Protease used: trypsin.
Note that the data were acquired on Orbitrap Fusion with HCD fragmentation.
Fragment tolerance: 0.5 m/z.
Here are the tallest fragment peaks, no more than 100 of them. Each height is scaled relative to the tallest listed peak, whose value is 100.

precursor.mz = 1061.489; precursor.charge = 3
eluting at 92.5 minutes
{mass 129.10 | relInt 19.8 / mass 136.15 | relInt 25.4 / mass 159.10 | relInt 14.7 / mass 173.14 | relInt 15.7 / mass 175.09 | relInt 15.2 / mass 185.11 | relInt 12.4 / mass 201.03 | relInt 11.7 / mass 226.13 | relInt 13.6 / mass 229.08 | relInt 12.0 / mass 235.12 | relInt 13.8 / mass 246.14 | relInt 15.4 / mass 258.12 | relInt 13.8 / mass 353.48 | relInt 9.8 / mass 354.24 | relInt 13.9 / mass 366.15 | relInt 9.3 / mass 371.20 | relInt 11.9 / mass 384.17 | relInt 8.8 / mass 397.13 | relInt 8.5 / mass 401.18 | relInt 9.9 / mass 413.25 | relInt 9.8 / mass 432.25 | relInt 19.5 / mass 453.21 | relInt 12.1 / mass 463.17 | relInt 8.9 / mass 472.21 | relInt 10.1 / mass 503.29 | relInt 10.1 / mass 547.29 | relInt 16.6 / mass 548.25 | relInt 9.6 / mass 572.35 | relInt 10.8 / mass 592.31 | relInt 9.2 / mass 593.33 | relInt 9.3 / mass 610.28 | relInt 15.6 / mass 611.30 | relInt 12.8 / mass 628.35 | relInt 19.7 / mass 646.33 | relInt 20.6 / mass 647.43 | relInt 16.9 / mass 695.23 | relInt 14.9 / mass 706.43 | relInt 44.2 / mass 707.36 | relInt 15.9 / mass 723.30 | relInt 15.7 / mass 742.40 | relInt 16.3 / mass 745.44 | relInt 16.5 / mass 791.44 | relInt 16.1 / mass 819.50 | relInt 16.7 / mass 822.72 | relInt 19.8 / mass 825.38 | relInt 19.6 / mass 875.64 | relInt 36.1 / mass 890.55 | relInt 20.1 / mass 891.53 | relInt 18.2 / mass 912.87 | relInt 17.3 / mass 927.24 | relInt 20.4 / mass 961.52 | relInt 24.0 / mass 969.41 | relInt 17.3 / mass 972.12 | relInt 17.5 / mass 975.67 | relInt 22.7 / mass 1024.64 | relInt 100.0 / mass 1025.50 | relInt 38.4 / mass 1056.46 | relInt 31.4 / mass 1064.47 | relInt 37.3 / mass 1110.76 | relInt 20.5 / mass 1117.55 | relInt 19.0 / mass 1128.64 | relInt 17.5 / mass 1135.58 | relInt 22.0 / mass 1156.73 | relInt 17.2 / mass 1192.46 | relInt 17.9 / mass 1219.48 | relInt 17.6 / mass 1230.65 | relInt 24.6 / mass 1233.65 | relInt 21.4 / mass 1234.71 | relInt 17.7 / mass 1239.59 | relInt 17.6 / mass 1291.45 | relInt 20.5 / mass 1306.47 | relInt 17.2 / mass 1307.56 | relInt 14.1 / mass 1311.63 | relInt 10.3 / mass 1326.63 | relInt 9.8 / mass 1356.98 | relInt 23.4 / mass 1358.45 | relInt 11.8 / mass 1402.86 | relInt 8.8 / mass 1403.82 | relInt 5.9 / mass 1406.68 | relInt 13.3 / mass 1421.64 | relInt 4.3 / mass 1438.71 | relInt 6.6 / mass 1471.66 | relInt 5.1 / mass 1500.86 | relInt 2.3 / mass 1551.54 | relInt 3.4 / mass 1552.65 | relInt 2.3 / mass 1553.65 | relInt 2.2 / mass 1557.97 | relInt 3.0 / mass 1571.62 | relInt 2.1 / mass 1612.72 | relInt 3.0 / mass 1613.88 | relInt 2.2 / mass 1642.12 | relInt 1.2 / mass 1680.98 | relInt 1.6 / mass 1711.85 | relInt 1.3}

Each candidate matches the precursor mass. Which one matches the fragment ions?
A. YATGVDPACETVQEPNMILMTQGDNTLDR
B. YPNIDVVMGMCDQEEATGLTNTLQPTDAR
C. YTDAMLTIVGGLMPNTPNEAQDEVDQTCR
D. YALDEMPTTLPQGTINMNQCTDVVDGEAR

It is D, YALDEMPTTLPQGTINMNQCTDVVDGEAR. Matched b and y ion counts: 3 for A, 3 for B, 4 for C and 19 for D.

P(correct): 99%
Fragment ions: 136.15 imm(Y); 175.09 y1; 235.12 b2; 246.14 y2; 432.25 y4; 463.17 b4; 547.29 y5; 592.31 b5; 628.35 y6-H2O; 646.33 y6; 723.30 b6; 745.44 y7; 961.52 y9; 1024.64 y19²⁺; 1064.47 y10; 1117.55 b10-H2O; 1135.58 b10; 1192.46 y11; 1219.48 b22²⁺; 1230.65 y23²⁺; 1306.47 y12; 1307.56 y12 iso1; 1500.86 b14-H2O; 1551.54 y14; 1552.65 y14 iso1